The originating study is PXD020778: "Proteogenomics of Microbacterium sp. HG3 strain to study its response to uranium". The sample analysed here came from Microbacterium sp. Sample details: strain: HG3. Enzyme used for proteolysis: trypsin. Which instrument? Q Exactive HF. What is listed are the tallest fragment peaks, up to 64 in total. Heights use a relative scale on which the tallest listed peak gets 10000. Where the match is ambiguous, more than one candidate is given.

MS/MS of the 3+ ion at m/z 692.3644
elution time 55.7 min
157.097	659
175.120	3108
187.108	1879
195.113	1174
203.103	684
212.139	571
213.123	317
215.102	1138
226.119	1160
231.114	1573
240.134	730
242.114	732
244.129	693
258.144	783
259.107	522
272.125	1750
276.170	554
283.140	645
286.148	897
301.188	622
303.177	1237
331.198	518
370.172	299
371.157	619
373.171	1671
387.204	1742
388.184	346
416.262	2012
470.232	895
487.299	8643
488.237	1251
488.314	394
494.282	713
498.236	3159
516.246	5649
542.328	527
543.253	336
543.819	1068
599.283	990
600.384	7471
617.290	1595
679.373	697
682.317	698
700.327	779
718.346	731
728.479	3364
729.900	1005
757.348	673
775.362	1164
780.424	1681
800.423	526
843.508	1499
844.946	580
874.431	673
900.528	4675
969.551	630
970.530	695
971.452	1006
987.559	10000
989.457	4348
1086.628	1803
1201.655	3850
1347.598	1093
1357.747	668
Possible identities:
* (pyro)-QFKETTGVDVSGDKIALQR	confident
Modified residues: cyclisation to pyroglutamate on the N-terminus; Molecular formula: C90H147N25O31; Calculated monoisotopic mass: 2074.0695 Da; Precursor mass error: +0.9 ppm; Explained intensity: 89%; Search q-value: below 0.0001; Observed mass: 2074.071 Da; Residues the ladder does not order: Q1-F2
Ion assignments: {"157.10": "GV internal", "175.12": "y1", "187.11": "VS internal", "203.10": "TT internal", "215.10": "VD internal", "231.11": "a2", "240.13": "KE-H2O internal", "244.13": "DK internal", "258.14": "KE internal", "259.11": "b2", "272.13": "GVD internal", "276.17": "FK internal", "286.15": "y2-NH3", "303.18": "y2", "373.17": "TGVD internal", "387.20": "b3", "388.18": "b7^2+", "416.26": "y3", "487.30": "y4", "494.28": "y9^2+", "498.24": "b4-H2O", "516.25": "b4", "543.82": "y10^2+", "599.28": "b5-H2O", "600.38": "y5", "617.29": "b5", "679.37": "y13^2+", "700.33": "b6-H2O", "718.35": "b6", "728.48": "y6", "729.90": "y14^2+", "757.35": "b7-H2O", "775.36": "b7", "780.42": "y15^2+", "843.51": "y7", "844.95": "y16^2+", "874.43": "b8", "900.53": "y8", "969.55": "y9-H2O", "970.53": "y9-NH3", "971.45": "b9-H2O", "987.56": "y9", "989.46": "b9", "1086.63": "y10", "1201.66": "y11", "1347.60": "b13", "1357.75": "y13"}